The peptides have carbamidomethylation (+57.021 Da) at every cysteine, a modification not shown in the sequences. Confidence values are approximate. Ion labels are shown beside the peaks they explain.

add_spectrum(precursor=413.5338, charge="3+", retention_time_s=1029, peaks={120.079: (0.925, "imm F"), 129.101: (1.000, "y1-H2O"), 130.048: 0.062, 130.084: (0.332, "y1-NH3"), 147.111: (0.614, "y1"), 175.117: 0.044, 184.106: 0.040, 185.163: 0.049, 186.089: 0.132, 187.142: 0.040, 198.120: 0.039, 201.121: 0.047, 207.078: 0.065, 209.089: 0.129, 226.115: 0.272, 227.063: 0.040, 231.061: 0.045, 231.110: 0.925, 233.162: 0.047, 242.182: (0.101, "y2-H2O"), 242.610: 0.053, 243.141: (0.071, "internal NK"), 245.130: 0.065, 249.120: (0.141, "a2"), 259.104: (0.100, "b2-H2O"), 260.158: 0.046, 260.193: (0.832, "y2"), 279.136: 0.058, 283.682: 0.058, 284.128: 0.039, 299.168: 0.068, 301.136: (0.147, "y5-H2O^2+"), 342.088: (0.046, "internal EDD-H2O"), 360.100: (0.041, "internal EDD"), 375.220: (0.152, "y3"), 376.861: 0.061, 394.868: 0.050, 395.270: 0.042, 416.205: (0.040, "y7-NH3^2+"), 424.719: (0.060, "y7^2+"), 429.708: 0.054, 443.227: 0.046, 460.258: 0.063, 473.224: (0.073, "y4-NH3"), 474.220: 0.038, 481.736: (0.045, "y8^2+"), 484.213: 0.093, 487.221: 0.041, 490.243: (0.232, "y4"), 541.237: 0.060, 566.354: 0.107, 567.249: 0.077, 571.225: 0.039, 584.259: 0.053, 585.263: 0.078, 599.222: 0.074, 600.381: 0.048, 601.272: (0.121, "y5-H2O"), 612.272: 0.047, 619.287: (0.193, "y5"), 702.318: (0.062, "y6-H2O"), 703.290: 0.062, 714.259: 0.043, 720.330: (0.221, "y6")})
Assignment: EFNKTEDDLK [0.99]
Formula: C53H83N13O21; Monoisotopic mass: 1237.5826 Da; Mass error: -2.5 ppm; Intensity explained: 61%; Neutral mass: 1237.580 Da; Order taken from the database: E1-F2

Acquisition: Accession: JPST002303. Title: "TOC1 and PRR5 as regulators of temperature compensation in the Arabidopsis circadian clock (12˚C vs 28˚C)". The sample derives from Arabidopsis thaliana. Digest: trypsin. Fragment spectra were generated by HCD and measured on Orbitrap Exploris 480.